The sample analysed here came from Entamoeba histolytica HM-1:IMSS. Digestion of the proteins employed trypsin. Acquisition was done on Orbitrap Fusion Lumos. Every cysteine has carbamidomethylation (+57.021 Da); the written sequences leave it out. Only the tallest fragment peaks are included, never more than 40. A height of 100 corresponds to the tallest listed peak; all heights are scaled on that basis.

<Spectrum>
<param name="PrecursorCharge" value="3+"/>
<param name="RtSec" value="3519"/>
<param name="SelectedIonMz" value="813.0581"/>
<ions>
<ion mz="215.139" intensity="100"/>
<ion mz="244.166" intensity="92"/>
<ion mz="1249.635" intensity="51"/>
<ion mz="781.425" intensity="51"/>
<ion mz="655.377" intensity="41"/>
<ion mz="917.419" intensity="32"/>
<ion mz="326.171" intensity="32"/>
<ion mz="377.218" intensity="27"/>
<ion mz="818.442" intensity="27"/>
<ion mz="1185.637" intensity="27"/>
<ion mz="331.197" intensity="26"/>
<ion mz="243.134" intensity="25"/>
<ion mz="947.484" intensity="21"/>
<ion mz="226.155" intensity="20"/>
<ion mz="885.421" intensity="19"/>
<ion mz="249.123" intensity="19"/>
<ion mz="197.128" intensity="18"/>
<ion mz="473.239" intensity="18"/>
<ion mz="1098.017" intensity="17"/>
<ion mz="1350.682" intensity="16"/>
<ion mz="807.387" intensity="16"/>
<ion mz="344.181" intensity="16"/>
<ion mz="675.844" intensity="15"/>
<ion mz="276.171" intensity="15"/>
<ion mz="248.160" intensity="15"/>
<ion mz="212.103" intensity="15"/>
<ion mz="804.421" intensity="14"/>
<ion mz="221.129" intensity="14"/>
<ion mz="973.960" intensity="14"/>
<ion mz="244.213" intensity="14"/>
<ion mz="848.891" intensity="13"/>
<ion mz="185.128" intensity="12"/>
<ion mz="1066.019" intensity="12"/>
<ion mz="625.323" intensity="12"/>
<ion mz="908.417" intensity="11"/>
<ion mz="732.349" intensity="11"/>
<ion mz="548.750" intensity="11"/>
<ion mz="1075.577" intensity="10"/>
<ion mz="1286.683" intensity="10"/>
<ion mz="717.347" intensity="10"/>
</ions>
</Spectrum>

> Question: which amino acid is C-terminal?
K, lysine.

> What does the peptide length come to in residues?
It contains 20 residues.

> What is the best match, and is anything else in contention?
EITFLHTEDM(+15.99)EKEYPNLSPK
Match probability: 99%
Next best: none

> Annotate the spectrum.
{"212.103": "internal PN", "215.139": "a2+", "221.129": "internal TF-CO", "226.155": "y2-H2O+", "243.134": "b2+", "244.166": "y2+", "249.123": "internal TF", "326.171": "b3-H2O+", "331.197": "y3+", "344.181": "b3+", "473.239": "b4-H2O+", "655.377": "y6+", "732.349": "y18+++", "807.387": "precursor-NH3+++", "818.442": "y7+", "848.891": "y14++", "885.421": "y15-CH4SO++", "908.417": "y15-H2O++", "917.419": "y15++", "947.484": "y8+", "973.960": "y16++", "1066.019": "y18-CH4SO++", "1075.577": "y9+", "1098.017": "y18++"}